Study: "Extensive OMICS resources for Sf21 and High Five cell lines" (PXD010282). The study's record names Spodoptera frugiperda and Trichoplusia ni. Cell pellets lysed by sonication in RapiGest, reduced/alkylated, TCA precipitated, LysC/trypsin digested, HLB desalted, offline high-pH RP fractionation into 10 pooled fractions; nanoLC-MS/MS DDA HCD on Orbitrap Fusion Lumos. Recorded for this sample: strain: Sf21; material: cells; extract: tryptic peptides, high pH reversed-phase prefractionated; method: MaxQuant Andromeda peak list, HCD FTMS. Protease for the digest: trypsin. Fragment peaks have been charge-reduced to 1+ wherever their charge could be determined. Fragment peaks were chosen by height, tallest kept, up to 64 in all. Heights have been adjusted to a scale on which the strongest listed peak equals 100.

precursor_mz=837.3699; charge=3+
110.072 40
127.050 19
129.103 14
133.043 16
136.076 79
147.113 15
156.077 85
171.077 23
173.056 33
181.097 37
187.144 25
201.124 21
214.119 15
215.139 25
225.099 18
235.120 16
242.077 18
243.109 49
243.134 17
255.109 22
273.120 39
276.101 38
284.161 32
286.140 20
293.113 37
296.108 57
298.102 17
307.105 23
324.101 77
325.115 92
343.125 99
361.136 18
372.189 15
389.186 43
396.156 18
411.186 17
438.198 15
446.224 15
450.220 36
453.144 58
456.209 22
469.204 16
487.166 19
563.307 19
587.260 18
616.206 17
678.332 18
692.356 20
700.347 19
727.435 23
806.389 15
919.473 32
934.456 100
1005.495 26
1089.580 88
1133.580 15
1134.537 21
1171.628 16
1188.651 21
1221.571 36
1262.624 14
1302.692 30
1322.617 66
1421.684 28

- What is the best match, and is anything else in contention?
  - GDSTIYC(+57.02)YEVTSEAPHLC(+57.02)ALSH, very strong

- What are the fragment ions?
    110.072 imm. H
  133.043 imm. C(cam)
  136.076 imm. Y
  156.077 y1
  173.056 b2
  214.119 y4 2+
  225.099 y2-H2O
  242.077 b3-H2O
  243.109 y2
  343.125 b4-H2O
  361.136 b4
  453.144 internal C(+57.02)YE
  456.209 b5-H2O
  487.166 internal YC(+57.02)Y
  587.260 y5
  616.206 internal YC(+57.02)YE
  692.356 internal PHLC(+57.02)AL
  700.347 y6
  934.456 y8
  1005.495 y9
  1134.537 y10
  1221.571 y11
  1322.617 y12
  1421.684 y13

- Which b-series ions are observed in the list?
  b2 and b4.

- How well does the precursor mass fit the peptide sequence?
  The theoretical m/z is 837.3703, which gives an error of -0.4 ppm.

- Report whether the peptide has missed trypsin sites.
  The peptide contains none.

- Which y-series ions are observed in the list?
  y1, y2, y4, y5, y6, y8, y9, y10, y11, y12 and y13.